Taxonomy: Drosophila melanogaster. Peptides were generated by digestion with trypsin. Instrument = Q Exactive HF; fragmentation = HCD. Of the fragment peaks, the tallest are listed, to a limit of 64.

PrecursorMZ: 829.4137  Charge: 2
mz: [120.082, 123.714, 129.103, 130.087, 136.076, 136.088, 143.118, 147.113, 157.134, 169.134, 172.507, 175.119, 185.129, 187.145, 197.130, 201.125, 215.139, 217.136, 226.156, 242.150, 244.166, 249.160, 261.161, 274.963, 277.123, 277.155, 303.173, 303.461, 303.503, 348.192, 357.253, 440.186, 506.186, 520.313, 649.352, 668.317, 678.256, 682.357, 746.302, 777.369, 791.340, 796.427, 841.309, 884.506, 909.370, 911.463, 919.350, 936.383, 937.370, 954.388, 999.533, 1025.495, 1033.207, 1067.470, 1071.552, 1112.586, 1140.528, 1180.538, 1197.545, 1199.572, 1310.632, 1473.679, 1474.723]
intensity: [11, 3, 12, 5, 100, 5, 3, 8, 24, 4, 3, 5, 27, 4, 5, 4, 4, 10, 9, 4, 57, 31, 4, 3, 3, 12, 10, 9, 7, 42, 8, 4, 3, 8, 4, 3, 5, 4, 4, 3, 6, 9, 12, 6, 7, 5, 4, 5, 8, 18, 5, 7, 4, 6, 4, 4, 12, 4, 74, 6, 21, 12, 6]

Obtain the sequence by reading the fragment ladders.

Precursor: m/z 829.4137; charge: 2+; neutral mass: 1656.813 Da.

y fragments, read from the C-terminus, starting with one water and one proton (19.018):
y1 147.113: +128.095 = K
y2 244.166: +97.053 = P
y3 357.253: +113.087 = L/I
y4 520.313: +163.060 = Y
y5 649.352: +129.039 = E
y6 796.427: +147.075 = F
y7 911.463: +115.036 = D
y8 1025.495: +114.032 = N
y9 1140.528: +115.033 = D
y10 1197.545: +57.017 = G
y11 1310.632: +113.087 = L/I
y12 1473.679: +163.047 = Y
MH+ minus the last y ion: 184.14 = tentatively A + L/I, order unknown

Starting from a proton (1.007), the b series reads from the N-terminus:
b2 185.129: +184.122 = tentatively A + L/I, order unknown
b3 348.192: +163.063 = Y

Putting the steps together: (184.122 Da)YLGDNDFEYLPK. This is not a full sequence. Each L may be isoleucine.

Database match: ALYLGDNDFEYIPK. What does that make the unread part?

The gap of 184.122 is AL, calculated 184.121.
Peptide mass: 1656.804 Da (calculated).

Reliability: firm, 99%
Peak identities: y1 = 147.11; y2 = 244.17; y3 = 357.25; y4 = 520.31; y5 = 649.35; y6 = 796.43; y7 = 911.46; y8 = 1025.50; y9 = 1140.53; y10 = 1197.55; y11 = 1310.63; y12 = 1473.68; b2 = 185.13; b3 = 348.19; y1-H2O = 129.10; y1-NH3 = 130.09; y2-H2O = 226.16; a2 = 157.13; LY-CO internal = 249.16; LY internal = 277.16; FEY internal = 440.19; NDFE internal = 506.19; imm F = 120.08; imm Y = 136.08